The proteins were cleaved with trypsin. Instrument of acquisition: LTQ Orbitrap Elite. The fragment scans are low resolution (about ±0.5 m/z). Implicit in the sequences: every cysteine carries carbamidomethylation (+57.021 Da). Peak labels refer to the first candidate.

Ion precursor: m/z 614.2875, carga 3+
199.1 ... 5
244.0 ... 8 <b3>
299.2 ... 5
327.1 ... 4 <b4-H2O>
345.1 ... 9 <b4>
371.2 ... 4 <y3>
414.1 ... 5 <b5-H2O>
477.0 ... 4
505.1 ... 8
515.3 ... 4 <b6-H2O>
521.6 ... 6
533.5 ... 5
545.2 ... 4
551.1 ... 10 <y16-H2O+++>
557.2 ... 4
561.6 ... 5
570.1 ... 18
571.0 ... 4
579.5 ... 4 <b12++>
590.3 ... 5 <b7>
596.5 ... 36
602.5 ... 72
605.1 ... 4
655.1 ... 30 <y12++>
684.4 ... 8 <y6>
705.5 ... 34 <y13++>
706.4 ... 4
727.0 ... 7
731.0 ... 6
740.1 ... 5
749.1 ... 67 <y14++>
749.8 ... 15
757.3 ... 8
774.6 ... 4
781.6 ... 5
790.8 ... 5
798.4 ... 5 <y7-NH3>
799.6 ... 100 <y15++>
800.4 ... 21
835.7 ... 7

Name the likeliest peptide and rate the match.
DGATSTGEIGHMPTDVPR
Reliability: 99%
Alternatives: n/a